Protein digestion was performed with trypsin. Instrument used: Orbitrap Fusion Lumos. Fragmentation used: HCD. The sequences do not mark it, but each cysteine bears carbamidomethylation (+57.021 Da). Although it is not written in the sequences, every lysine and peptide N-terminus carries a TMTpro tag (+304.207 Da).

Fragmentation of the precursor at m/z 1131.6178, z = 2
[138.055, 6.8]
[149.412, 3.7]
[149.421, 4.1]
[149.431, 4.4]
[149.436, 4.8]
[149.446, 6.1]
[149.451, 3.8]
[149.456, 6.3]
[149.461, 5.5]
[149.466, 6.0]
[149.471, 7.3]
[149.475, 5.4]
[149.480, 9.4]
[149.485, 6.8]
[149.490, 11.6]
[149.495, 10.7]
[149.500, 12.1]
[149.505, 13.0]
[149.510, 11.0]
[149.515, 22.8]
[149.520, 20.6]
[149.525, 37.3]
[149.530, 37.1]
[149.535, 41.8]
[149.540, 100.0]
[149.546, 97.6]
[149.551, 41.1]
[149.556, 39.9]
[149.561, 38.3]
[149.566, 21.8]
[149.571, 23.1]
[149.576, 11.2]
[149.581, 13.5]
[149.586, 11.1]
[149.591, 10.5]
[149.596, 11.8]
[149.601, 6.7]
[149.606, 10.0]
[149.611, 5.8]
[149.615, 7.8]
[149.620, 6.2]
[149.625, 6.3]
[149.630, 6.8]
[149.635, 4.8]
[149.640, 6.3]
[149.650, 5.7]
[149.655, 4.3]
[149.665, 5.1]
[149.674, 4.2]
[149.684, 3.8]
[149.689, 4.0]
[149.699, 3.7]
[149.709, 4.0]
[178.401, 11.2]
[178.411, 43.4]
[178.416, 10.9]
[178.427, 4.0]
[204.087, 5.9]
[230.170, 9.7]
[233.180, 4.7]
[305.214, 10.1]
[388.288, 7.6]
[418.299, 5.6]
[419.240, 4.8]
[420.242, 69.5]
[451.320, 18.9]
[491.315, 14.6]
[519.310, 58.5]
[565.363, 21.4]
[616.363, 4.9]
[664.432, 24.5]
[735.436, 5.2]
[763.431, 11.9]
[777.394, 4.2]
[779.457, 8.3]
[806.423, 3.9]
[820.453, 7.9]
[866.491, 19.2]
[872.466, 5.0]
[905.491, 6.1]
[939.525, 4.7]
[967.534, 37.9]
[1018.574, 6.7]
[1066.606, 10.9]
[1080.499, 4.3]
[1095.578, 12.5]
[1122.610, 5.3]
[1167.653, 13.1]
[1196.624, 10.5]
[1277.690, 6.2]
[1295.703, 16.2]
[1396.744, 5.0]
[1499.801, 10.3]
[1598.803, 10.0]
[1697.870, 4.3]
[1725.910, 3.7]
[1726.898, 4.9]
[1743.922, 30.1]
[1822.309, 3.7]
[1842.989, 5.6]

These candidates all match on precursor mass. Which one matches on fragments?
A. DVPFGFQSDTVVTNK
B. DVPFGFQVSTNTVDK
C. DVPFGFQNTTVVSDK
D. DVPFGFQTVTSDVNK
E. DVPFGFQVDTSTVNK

DVPFGFQTVTSDVNK, labeled D.

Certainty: firm, 99%
Assigned peaks: y_1 (451.320), y_2 (565.363), y_3 (664.432), y_4 (779.457), y_5 (866.491), y_7 (1066.606), y_8 (1167.653), y_11 (1499.801), y_13 (1743.922), y_13++ (872.466), y_14 (1842.989), b_1 (420.242), b_2 (519.310), b_3 (616.363), b_4 (763.431), b_5 (820.453), b_7 (1095.578), b_8 (1196.624), b_9 (1295.703), b_10 (1396.744), b_12 (1598.803), b_13 (1697.870), y_13-H2O (1725.910), y_13-NH3 (1726.898), b_9-H2O (1277.690), a_2 (491.315), a_4 (735.436), parent-H2O++ (1122.610), intact tag (305.214)